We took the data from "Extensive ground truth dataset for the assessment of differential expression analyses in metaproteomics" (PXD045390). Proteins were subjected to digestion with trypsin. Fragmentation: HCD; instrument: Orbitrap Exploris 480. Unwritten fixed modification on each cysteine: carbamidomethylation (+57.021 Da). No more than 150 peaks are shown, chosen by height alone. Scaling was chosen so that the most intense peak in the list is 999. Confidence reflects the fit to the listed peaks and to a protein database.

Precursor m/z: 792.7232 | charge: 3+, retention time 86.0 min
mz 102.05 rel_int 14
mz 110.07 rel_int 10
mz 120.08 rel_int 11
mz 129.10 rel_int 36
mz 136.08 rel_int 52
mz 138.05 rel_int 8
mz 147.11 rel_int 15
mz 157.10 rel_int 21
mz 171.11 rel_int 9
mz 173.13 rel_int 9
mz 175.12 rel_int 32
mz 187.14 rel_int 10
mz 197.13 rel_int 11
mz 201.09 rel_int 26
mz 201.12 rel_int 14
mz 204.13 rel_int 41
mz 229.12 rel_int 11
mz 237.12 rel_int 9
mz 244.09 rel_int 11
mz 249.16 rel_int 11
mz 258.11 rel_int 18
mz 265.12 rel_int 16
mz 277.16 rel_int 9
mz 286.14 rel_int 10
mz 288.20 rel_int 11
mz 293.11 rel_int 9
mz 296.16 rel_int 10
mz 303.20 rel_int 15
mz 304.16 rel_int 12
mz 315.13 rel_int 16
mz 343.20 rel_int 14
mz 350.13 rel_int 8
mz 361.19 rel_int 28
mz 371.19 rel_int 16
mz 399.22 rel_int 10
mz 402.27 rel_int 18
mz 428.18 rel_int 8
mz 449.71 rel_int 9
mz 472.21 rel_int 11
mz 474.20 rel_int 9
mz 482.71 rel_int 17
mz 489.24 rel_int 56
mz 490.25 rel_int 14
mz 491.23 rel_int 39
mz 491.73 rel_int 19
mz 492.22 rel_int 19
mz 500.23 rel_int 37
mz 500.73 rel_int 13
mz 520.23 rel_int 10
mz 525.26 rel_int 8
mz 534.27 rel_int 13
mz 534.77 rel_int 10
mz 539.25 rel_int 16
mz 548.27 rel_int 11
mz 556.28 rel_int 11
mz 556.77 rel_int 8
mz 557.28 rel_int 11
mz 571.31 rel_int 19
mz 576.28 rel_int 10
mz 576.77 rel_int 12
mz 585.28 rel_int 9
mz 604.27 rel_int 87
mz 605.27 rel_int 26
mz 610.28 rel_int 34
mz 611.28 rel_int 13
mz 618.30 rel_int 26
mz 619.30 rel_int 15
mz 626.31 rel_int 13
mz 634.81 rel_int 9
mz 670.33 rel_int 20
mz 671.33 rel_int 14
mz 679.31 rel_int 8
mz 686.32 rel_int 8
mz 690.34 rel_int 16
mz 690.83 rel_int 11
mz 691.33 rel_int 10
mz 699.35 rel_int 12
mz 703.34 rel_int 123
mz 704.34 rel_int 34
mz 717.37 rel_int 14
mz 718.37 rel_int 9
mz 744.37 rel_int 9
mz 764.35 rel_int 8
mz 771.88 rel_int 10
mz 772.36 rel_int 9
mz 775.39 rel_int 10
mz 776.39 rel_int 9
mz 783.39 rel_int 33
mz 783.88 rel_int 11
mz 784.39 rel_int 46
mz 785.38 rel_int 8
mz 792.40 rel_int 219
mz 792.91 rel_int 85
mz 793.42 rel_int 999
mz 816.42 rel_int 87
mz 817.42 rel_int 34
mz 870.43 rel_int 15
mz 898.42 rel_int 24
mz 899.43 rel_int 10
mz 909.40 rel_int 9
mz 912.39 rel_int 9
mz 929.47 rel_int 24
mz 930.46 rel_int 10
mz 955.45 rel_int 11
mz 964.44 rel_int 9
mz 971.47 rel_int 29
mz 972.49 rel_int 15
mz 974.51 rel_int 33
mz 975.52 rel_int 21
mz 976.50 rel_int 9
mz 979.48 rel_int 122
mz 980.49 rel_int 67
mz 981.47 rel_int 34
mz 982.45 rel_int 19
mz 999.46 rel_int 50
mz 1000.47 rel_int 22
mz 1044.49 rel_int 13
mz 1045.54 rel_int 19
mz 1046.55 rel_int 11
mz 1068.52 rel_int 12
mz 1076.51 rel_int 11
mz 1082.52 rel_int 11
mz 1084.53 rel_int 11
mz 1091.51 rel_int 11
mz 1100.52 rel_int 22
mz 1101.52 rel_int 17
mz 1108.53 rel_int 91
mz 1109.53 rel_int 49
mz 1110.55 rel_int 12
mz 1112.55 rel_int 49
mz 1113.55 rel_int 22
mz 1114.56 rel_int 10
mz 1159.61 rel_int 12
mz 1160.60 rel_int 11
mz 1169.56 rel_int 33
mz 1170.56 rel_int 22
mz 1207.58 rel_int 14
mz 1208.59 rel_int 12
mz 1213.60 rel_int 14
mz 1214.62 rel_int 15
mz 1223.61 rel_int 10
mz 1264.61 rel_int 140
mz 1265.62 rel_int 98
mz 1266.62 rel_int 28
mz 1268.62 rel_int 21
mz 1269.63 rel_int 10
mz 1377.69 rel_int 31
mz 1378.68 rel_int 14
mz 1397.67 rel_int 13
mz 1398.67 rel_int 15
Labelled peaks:
1264.61,y11
703.34,y6
979.48,y8
1265.62,y11 M+1
1108.53,y9
604.27,y5
816.42,y7
980.49,y8 M+1
489.24,y4
136.08,Imm-Y
999.46,b9
1112.55,b10
1109.53,y9 M+1
491.23,b9-H2O^2+
500.23,b9^2+
129.10,internal GV-CO
704.34,y6 M+1
817.42,y7 M+1
1169.56,b11
175.12,y1
1377.69,y12
1266.62,y11 M+2
361.19,y3
605.27,y5 M+1
898.42,b8
1000.47,b9 M+1
1113.55,b10 M+1
1170.56,b11 M+1
157.10,internal GV
1268.62,b12
670.33,b6
491.73,b9-H2O^2+ M+1
315.13,internal QGE
265.12,internal EY-CO
690.34,b13-H2O^2+
539.25,b5-NH3
1398.67,b13 M+1
102.05,Imm-E
201.12,internal DL-CO
1207.58,y10
490.25,y4 M+1
671.33,b6 M+1
1397.67,b13
500.73,b9^2+ M+1
626.31,b12-NH3^2+
699.35,b13^2+
576.77,b11-NH3^2+
1208.59,y10 M+1
304.16,y2
472.21,y4-NH3
249.16,internal YL-CO
690.83,b13-NH3^2+
244.09,internal DQ
1091.51,y9-NH3
556.28,b5
229.12,internal DL
899.43,b8 M+1
286.14,internal GVE
691.33,b13-NH3^2+ M+1
1269.63,b12 M+1
1114.56,b10 M+2
576.28,b11-H2O^2+
399.22,internal IGVE
585.28,b11^2+
772.36,b14-NH3^2+
293.11,internal EY
634.81,b12^2+
171.11,internal IG
449.71,b8^2+
277.16,internal YL
556.77,b10^2+
Top candidate: GNRDLNNNTIGVEYLVDQGER 0.99
Molecular formula: C98H158N32O37
Share of listed intensity explained: 46%
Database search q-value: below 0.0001
Residues whose order the peaks leave open: G1-L5